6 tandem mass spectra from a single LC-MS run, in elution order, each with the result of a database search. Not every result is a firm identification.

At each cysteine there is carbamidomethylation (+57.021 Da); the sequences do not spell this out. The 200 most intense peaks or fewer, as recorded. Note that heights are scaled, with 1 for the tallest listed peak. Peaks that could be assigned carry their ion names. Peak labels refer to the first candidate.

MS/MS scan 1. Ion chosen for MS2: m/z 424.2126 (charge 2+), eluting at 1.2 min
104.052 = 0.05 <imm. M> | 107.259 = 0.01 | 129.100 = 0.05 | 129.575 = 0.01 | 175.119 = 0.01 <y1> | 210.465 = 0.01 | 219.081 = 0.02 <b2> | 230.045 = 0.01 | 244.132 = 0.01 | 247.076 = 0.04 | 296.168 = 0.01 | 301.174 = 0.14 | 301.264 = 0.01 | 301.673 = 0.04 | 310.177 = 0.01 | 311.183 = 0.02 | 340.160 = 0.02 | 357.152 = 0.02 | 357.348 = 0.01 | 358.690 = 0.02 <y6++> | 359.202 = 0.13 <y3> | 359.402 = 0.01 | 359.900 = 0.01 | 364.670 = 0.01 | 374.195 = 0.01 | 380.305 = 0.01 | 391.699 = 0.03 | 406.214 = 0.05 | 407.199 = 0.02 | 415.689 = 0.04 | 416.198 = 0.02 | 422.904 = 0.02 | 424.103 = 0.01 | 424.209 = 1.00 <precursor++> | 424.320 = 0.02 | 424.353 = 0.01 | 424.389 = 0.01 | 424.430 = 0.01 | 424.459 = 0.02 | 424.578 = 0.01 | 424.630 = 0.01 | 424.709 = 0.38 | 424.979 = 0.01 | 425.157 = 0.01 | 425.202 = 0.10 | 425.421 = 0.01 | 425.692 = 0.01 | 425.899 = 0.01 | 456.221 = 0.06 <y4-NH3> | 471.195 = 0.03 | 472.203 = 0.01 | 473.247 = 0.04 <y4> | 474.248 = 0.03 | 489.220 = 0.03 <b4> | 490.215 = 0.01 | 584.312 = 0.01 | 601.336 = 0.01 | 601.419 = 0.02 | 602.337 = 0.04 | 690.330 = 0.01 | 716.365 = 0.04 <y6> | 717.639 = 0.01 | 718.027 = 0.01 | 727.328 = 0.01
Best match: MSRNPSR [high, 90%]
Calculated monoisotopic mass: 846.4130 Da
Mass error: -2.8 ppm
Observed mass: 846.411 Da

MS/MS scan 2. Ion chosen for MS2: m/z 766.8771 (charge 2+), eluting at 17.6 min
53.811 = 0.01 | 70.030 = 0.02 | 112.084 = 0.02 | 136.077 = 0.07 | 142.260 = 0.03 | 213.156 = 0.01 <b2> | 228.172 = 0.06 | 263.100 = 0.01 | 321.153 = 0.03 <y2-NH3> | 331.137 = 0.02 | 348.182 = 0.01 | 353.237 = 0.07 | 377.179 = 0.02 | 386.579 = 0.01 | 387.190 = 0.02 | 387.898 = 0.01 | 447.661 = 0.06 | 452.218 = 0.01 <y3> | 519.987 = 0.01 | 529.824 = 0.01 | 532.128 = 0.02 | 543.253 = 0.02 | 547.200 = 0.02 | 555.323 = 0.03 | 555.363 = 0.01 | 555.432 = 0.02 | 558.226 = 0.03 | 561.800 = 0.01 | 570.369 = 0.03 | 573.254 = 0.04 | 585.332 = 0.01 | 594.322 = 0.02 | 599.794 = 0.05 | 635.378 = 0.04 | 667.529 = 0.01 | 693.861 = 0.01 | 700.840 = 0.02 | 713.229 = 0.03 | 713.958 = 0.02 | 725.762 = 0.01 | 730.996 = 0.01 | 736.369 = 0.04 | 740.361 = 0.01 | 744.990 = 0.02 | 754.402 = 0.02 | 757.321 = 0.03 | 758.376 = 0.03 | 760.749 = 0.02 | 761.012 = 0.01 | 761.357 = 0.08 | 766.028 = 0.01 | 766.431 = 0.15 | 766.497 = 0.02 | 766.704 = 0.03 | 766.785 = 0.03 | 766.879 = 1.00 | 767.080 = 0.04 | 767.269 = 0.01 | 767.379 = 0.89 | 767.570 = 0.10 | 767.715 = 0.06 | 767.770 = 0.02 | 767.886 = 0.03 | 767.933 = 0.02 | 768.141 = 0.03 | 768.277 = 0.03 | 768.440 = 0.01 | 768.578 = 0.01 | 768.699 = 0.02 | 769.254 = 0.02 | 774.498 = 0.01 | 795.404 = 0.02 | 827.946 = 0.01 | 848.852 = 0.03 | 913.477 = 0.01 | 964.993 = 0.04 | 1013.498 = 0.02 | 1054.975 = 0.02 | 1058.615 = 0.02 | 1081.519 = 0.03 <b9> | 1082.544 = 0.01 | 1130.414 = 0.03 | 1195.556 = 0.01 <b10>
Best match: VIRADTYFDNYR [high, 90%]
Calculated monoisotopic mass: 1531.7419 Da
Mass error: -1.5 ppm
Observed mass: 1531.740 Da

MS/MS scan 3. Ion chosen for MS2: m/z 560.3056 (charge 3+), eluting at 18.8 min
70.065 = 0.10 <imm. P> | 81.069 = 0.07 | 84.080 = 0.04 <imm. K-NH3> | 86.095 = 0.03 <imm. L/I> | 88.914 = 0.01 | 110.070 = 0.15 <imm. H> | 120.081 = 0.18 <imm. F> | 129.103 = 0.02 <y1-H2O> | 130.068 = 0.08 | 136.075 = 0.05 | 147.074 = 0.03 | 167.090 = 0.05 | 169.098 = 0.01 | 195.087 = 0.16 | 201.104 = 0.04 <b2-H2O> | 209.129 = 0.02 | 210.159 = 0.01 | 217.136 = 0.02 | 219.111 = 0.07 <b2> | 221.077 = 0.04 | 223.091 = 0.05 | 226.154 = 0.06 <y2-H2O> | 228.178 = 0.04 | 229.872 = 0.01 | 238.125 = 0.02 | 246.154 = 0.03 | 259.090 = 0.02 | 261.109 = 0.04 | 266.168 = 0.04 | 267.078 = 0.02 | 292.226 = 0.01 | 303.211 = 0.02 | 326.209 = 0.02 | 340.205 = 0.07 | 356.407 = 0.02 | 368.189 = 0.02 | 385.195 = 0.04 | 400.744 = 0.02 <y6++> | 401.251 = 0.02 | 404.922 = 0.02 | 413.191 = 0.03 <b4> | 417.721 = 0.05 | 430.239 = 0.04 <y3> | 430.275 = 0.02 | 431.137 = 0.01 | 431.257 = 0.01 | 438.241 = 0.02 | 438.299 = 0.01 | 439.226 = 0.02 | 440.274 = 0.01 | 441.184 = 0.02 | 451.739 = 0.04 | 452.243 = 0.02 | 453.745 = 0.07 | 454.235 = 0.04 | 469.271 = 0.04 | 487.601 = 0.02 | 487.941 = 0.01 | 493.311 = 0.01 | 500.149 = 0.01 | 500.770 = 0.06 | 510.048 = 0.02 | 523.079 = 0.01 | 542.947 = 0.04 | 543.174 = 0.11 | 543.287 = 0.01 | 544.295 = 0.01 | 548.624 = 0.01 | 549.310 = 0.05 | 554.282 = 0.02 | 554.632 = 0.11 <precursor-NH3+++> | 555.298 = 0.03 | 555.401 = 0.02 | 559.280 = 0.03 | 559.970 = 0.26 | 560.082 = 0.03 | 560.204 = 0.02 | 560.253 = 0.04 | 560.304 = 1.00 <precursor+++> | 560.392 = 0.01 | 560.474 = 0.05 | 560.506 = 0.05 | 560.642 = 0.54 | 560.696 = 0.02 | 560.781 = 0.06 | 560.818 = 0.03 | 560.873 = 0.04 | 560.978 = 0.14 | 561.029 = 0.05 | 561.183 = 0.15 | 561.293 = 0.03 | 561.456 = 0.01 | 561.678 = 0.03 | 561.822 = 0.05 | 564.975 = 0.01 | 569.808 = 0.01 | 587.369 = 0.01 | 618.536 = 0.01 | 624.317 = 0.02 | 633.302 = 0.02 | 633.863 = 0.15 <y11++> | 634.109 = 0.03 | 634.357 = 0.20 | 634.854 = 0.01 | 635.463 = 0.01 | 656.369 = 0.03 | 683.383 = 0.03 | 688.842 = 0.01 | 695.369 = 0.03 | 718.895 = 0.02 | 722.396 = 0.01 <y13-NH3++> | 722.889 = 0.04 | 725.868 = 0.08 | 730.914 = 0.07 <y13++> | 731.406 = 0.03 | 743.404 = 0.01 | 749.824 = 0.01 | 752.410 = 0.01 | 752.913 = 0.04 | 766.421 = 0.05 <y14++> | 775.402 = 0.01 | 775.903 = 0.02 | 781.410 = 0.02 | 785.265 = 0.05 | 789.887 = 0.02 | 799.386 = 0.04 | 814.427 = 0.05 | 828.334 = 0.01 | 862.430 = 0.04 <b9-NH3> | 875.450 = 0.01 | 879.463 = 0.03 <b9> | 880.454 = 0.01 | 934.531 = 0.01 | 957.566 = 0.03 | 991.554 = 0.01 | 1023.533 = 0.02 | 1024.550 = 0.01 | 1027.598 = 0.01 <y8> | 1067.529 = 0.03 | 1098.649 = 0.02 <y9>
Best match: FAGHPAAQVKLEWPK [high, 90%]
Calculated monoisotopic mass: 1677.8991 Da
Mass error: -2.5 ppm
Observed mass: 1677.895 Da

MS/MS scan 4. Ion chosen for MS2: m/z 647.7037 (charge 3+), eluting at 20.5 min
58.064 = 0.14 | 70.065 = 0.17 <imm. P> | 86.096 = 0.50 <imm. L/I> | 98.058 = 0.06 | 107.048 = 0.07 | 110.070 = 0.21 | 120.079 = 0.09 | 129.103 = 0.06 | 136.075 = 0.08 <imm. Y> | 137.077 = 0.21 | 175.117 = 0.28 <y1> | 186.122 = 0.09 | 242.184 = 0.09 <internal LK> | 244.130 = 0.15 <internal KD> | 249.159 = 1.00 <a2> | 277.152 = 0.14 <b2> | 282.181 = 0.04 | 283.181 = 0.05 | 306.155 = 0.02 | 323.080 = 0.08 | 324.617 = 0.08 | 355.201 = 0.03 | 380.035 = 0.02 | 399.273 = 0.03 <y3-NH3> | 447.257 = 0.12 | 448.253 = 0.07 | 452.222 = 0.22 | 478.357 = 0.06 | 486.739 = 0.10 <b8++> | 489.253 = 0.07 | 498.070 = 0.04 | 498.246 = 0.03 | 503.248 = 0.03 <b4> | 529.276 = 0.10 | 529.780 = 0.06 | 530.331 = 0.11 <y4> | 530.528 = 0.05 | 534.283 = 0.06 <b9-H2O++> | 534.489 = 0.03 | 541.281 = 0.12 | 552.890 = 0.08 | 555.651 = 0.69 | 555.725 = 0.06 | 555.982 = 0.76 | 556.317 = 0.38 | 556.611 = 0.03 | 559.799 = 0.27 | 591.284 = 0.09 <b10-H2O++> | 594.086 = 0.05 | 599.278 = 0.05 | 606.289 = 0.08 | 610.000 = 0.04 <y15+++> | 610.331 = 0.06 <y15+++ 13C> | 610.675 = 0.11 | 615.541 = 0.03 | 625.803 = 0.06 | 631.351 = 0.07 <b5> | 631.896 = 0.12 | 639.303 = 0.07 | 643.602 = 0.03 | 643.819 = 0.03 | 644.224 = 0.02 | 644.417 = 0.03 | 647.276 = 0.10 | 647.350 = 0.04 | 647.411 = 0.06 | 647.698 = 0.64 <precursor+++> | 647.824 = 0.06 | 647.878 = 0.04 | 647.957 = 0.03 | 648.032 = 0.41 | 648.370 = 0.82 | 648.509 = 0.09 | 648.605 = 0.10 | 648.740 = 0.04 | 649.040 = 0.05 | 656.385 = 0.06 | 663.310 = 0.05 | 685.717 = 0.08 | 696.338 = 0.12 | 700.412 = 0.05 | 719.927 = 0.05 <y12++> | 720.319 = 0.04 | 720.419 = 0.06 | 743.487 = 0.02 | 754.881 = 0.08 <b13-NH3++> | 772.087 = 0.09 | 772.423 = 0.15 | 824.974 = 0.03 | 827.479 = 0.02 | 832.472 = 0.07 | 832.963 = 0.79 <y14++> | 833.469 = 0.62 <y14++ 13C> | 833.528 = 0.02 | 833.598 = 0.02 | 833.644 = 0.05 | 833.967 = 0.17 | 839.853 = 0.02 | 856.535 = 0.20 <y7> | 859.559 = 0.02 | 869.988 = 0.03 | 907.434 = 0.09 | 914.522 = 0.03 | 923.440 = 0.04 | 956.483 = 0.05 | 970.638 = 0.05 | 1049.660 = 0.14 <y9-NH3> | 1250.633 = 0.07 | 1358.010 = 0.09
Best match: LYPEKDEPLNVLNLKR [moderate, 70%]
Observed mass: 1940.089 Da

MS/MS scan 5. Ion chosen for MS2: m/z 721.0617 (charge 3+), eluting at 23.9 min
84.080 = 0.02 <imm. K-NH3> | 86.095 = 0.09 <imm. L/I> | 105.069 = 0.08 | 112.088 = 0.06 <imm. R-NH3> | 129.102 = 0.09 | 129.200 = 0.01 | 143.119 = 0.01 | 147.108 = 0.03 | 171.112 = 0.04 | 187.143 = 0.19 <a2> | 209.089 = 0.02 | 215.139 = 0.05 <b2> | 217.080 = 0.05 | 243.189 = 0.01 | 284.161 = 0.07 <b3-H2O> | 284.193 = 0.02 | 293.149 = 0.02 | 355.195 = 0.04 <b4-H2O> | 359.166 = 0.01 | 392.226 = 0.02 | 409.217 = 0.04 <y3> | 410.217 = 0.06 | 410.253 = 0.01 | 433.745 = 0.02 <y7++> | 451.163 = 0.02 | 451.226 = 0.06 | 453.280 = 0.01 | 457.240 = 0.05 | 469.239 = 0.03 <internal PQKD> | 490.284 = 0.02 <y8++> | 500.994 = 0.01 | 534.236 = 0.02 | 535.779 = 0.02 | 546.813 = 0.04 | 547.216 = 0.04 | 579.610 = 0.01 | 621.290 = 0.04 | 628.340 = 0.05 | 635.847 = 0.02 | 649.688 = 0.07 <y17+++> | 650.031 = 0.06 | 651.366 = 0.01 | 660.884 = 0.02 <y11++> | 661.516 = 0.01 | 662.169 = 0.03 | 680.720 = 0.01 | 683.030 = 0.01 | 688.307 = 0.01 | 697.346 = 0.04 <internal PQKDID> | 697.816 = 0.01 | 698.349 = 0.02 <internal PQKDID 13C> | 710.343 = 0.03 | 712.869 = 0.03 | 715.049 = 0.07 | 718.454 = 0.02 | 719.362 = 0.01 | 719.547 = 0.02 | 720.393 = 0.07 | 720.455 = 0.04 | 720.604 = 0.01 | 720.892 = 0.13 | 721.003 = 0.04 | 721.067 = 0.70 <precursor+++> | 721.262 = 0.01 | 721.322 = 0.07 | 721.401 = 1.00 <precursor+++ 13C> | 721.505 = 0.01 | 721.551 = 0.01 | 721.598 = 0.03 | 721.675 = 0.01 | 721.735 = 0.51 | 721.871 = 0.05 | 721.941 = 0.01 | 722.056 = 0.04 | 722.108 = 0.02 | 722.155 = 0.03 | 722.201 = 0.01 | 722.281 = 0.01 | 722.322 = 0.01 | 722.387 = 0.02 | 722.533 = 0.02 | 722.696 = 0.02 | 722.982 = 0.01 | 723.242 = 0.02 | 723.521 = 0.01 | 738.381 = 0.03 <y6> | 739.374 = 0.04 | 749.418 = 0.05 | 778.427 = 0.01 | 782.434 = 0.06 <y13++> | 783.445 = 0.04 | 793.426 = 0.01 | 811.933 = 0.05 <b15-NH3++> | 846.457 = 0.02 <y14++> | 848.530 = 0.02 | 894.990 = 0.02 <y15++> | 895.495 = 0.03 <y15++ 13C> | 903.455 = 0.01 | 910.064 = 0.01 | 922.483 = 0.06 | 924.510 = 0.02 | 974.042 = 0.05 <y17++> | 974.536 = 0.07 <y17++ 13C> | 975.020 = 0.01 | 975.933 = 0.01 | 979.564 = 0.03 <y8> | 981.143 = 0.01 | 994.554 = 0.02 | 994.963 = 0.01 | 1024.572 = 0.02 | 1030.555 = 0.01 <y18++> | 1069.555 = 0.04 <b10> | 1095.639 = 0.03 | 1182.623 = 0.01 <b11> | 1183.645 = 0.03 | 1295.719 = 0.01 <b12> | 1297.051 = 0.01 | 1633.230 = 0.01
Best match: TLSAPQKDIDILKSEISFR [high, 90%]
Calculated monoisotopic mass: 2160.1790 Da
Mass error: -7.3 ppm
Observed mass: 2160.163 Da

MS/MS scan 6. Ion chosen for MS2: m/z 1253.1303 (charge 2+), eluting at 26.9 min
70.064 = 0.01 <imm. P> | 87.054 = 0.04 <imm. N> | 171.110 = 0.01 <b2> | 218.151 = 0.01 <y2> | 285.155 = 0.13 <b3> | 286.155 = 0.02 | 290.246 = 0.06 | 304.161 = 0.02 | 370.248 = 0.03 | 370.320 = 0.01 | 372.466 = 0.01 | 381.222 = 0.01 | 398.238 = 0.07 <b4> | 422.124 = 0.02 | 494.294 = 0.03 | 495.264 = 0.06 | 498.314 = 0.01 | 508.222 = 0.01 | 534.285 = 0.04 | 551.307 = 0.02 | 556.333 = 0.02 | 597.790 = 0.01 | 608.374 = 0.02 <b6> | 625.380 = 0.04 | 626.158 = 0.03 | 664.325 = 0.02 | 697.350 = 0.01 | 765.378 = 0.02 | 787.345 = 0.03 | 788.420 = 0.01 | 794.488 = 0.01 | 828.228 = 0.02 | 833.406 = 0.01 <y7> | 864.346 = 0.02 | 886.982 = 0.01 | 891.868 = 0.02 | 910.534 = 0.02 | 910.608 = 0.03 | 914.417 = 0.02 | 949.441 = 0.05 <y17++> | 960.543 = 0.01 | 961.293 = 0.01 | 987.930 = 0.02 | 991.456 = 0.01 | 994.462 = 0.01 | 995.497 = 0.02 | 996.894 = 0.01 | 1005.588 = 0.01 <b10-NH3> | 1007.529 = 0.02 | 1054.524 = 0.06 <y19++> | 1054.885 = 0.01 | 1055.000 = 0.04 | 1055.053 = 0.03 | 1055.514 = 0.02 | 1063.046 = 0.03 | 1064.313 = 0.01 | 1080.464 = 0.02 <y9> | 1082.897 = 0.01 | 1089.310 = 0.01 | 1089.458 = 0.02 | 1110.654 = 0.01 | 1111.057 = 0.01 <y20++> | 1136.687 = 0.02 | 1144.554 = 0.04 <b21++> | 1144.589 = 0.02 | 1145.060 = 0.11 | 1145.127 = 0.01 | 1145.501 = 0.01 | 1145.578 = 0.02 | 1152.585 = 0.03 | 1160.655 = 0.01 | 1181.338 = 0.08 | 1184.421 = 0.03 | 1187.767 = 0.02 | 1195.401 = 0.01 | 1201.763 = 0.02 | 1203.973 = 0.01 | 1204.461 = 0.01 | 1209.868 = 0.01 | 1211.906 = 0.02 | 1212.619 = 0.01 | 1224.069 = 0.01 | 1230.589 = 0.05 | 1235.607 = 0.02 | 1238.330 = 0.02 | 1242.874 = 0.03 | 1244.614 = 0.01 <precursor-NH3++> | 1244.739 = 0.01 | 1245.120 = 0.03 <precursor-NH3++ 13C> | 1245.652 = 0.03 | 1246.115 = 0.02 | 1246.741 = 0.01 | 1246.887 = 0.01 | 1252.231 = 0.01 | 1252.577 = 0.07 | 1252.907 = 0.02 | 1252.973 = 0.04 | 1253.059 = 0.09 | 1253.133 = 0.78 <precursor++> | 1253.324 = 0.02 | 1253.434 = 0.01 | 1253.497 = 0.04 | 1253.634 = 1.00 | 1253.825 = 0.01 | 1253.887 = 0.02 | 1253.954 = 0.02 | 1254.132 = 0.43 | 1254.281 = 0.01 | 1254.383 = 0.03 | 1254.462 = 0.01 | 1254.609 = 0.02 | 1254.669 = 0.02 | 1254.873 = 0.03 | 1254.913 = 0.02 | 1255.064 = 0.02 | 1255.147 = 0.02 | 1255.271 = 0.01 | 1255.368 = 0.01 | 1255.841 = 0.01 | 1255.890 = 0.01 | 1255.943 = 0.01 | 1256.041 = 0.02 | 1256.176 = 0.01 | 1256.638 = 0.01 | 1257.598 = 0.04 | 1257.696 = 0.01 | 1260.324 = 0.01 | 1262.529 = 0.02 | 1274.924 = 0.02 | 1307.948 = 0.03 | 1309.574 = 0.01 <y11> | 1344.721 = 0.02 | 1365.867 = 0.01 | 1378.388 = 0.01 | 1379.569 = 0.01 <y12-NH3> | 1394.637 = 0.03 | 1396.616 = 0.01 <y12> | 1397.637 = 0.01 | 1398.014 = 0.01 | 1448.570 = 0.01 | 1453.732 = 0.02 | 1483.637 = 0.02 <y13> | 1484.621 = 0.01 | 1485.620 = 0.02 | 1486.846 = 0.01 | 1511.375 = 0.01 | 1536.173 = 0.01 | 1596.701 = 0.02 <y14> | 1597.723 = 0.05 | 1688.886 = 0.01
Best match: GLNIPLSTLLSSTQSCHYSIDAK [high, 90%]
Calculated monoisotopic mass: 2504.2581 Da
Mass error: -4.8 ppm
Observed mass: 2504.246 Da

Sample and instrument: Enzyme: trypsin. Fragment ions were generated by CID.